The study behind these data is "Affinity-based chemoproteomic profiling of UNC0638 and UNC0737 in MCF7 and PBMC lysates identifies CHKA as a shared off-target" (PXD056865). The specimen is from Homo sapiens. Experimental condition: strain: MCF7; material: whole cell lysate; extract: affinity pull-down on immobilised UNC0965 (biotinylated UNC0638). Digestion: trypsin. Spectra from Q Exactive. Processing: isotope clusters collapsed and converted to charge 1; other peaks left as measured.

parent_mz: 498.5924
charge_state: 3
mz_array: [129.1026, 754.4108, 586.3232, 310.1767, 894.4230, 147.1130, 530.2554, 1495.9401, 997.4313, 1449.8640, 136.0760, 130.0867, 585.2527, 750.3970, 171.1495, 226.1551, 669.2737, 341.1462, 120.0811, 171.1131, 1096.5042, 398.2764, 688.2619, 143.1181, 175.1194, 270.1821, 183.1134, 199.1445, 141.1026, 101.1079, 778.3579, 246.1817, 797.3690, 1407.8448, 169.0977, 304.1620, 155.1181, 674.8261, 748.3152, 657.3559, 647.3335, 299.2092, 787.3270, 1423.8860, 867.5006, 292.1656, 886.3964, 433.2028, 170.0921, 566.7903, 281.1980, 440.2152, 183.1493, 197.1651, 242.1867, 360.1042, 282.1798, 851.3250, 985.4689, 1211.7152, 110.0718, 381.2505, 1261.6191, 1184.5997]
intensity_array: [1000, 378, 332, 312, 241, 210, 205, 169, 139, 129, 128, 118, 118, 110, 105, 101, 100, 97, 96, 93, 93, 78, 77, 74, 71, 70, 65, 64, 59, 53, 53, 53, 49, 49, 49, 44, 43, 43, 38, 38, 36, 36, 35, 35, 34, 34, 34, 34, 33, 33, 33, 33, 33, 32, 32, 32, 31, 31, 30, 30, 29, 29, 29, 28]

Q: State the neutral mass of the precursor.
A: By the relation M = (m/z − 1.00728) × 3, M is 1492.755 Da.

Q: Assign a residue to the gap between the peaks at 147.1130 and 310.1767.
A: The gap equals 163.0637 and corresponds to tyrosine (Y), which has a residue mass of 163.0633.

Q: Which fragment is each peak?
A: {"y1": 147.1130, "y2": 310.1767, "y5": 669.2737, "y6": 797.3690, "y7": 894.4230, "y8": 997.4313, "y9": 1096.5042, "b3": 299.2092, "b4": 398.2764, "b11": 1184.5997, "y1-H2O": 129.1026, "y1-NH3": 130.0867, "y12-NH3²⁺": 674.8261, "b2-NH3": 183.1134, "b3-H2O": 281.1980, "b3-NH3": 282.1798, "b3-H2O²⁺": 141.1026, "b4-NH3": 381.2505, "b6-NH3²⁺": 292.1656, "a1": 101.1079, "internal-AVV": 270.1821, "internal-DED": 360.1042, "internal-PKDED": 585.2527, "internal-PKDEDY": 748.3152, "imm(Y)": 136.0760}

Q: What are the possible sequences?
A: KAVVVCPKDEDYK
Chance of being right: 0.99